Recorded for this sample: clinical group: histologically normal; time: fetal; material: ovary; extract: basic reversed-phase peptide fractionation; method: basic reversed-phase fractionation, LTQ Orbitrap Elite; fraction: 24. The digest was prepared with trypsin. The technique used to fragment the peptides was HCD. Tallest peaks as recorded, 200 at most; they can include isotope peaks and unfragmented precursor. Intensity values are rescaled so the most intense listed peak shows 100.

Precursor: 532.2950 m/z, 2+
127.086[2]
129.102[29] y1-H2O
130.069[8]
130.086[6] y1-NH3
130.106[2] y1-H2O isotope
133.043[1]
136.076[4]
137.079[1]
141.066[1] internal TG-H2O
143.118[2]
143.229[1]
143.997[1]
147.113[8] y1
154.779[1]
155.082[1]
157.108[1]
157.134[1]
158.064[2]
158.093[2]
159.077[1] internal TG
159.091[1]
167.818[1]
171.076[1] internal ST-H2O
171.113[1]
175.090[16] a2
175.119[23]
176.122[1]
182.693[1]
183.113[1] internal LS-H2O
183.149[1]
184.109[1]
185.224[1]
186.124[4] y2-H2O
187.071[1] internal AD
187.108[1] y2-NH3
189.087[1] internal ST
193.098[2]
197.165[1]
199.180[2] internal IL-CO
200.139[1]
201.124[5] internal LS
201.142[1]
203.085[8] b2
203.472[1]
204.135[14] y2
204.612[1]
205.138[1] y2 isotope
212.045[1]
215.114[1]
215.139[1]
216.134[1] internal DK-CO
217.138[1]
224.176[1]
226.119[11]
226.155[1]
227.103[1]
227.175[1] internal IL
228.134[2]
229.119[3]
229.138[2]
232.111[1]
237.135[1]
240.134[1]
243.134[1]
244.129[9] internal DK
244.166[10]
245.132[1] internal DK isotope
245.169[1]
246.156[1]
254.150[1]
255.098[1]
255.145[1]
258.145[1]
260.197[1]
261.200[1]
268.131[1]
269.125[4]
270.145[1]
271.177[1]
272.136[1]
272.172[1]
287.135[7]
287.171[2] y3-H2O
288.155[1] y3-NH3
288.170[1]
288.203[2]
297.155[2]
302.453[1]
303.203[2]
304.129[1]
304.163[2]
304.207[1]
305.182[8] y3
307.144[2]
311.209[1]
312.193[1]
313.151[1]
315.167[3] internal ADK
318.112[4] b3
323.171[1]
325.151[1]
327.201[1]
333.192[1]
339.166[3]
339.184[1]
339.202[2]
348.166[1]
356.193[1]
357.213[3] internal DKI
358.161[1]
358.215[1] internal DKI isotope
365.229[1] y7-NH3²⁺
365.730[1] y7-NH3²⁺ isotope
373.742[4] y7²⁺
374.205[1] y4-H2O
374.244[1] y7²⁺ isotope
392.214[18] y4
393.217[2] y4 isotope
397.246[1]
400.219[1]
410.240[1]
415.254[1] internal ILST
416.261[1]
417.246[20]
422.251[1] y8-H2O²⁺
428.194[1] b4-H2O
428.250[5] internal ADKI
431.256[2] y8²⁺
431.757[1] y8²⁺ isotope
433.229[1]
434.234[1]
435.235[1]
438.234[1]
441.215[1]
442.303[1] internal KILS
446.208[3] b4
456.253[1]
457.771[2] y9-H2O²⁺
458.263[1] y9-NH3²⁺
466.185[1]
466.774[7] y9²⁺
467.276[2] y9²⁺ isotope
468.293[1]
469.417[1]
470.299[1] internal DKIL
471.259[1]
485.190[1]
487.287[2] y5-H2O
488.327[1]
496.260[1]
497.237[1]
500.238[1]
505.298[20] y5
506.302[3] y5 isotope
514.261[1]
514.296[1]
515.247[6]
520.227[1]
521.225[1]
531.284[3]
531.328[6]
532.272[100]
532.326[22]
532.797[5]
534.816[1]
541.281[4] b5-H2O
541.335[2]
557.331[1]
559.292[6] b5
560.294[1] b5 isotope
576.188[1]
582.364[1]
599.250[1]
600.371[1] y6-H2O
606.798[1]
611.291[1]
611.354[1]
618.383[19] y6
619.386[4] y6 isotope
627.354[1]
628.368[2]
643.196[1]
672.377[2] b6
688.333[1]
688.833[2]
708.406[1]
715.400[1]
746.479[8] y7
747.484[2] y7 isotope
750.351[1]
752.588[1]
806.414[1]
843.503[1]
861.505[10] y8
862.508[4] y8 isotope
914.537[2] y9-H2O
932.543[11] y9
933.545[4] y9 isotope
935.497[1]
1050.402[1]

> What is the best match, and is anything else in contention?
MADKILSTGK, near certain, 99%

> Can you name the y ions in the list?
y1, y2, y3, y4, y5, y6, y7, y8 and y9.

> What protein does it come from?
Gamma-tubulin complex component 2 (TUBGCP2, Q9BSJ2), residues 446 to 455.

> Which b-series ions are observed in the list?
b2, b3, b4, b5 and b6.

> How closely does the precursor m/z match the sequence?
The m/z should be 532.2944 in theory, so the error is +1.0 ppm.